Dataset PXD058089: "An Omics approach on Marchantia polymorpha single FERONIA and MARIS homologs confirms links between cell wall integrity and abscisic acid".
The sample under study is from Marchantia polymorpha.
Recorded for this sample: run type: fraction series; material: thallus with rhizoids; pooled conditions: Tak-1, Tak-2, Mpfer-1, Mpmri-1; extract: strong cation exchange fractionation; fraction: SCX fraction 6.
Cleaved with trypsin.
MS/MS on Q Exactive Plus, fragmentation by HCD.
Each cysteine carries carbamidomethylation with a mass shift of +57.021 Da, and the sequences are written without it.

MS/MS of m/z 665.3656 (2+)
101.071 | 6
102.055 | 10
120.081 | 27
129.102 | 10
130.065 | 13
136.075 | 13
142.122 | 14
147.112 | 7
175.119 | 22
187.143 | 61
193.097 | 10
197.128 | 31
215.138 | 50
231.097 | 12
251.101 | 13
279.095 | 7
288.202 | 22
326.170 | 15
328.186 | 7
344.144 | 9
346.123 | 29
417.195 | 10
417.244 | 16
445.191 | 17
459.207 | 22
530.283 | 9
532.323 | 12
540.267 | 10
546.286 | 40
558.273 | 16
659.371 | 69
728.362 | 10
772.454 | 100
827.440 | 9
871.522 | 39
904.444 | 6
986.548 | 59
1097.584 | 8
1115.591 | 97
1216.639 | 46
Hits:
#1 ITEDVLLEEIR [99%]
Calculated mass: 1328.7187 Da | Precursor mass error: -1.6 ppm | Intensity explained: 83% | Bonds covered: 10 of 10 | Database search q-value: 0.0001 | Observed mass: 1328.717 Da | Order taken from the database: none
Annotation:
  102.055 imm(E)
  175.119 y(1)
  187.143 a(2)
  197.128 b(2)-H2O
  215.138 b(2)
  231.097 internal TE
  288.202 y(2)
  326.170 b(3)-H2O
  328.186 internal DVL
  344.144 internal EDV
  346.123 internal TED
  417.244 y(3)
  445.191 internal TEDV
  459.207 b(4)
  530.283 a(5)
  540.267 b(5)-H2O
  546.286 y(4)
  558.273 b(5)
  659.371 y(5)
  772.454 y(6)
  871.522 y(7)
  986.548 y(8)
  1097.584 y(9)-H2O
  1115.591 y(9)
  1216.639 y(10)